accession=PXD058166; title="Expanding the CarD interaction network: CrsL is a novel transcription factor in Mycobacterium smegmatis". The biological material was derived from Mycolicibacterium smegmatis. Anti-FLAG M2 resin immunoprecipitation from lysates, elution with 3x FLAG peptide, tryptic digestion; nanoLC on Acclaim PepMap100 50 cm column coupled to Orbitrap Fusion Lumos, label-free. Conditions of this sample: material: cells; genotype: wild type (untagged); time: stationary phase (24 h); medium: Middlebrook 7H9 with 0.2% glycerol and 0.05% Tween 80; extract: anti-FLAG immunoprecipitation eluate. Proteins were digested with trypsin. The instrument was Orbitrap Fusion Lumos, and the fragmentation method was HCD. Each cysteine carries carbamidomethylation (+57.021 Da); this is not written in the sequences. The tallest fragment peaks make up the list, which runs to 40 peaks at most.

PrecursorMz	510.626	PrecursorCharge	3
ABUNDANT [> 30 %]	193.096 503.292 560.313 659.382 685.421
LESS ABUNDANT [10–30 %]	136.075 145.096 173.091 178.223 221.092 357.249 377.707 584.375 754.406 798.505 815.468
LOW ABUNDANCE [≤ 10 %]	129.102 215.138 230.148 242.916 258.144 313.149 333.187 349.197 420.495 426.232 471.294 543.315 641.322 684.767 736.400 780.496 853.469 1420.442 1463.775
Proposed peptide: TASAVIATGVVGGLASR (strong, 90%)
Modified residues: none | Molecular formula: C65H116N20O22 | Explained intensity: 49% | Source protein: Tryptophan-rich sensory protein (MSMEG_1131, A0QRI7) | Protein's organism: Mycolicibacterium smegmatis | Precursor neutral mass: 1528.856 Da | Residues whose order the peaks leave open: T1-A2, S3-I6, A7-T8, G9-V10, G13-L14, A15-R17
Interpreted peaks: y3 +ASR (333.187), y5 +GL (503.292), y6 +G (560.313), y7 +V (659.382), y9 +GV (815.468), b2 +TA (173.091), b6 (543.315), b4-H2O (313.149), b9-H2O (754.406), b10-H2O (853.469), a2 (145.096), internal SAV (258.144)